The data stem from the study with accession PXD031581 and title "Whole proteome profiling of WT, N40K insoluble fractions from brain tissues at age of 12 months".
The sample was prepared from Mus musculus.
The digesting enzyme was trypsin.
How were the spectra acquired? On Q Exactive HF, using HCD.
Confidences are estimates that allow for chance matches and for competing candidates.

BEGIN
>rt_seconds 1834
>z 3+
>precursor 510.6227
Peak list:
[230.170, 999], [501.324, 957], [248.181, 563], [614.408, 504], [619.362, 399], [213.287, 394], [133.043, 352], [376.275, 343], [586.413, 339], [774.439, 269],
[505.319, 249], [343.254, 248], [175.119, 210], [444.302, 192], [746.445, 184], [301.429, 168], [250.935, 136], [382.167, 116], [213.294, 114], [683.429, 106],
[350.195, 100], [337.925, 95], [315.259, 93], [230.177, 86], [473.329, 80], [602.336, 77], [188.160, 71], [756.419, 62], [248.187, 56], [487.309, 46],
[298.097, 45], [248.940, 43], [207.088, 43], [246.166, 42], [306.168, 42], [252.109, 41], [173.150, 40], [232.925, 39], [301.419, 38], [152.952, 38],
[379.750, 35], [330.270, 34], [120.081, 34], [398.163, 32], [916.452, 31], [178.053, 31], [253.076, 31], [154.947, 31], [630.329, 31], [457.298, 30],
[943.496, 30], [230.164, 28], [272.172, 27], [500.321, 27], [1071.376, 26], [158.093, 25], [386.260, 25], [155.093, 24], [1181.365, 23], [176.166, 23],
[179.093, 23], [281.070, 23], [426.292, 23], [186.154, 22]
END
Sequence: [+229.1629]-LTGIC[+57.0215]HNEK[+229.1629]
Probability: 0.99
PTMs: a TMT 6/10/11-plex tag on the N-terminus, carbamidomethylation on C5 and a TMT 6/10/11-plex tag on K9
Formula: C60[13C]8H114N16[15N]2O19S
Share of listed intensity explained: 64%
Bonds covered: 8 of 8
Peptide ends: one end was not made by the enzyme
Stretches of unproven order: none
Matched peaks:
imm. C(cam) 133.043
tag ion 230.170
internal-HN 252.109
internal-C[+57.0215]H 298.097
a1 315.259
b1 343.254
y1 376.275
b2-H2O 426.292
b2 444.302
a3 473.329
y2-H2O 487.309
b3 501.324
y2 505.319
a4 586.413
y3-NH3 602.336
b4 614.408
y3 619.362
a5 746.445
y4 756.419
b5 774.439
y5 916.452